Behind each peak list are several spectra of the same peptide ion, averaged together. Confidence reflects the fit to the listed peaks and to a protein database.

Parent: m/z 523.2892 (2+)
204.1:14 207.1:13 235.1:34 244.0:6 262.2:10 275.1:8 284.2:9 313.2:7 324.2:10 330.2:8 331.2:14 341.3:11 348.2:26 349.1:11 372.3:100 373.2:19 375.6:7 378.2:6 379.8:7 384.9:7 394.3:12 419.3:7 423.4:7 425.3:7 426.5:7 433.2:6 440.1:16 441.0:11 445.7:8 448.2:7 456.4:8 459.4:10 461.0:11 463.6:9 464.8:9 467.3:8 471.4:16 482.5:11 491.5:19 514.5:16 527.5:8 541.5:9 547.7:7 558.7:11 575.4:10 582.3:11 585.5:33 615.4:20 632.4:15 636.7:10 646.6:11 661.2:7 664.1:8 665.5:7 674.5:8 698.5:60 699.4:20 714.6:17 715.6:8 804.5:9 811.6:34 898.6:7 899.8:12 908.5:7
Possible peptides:
#1 M[+15.9949]SLLNVPAGK (secure, 99%)
Mods: oxidation on M1
Molecular formula: C45H80N12O14S
Cleavages seen: 8 of 9
Species: Escherichia coli
Fragment ions: y2 204.1; y3 275.1; y4 372.3; y5 471.4; y6 585.5; y7 698.5; y8 811.6; y9 898.6; b2 235.1; b3 348.2; b5 575.4; b6 674.5; b3-H2O 330.2; a2 207.1; a4 433.2; prec-H2O 2+ 514.5; y4 iso1 373.2; y7 iso1 699.4

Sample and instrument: The sample was obtained from Escherichia coli. Fragmentation mode: HCD. Expect fragment mass errors of up to 0.5 m/z.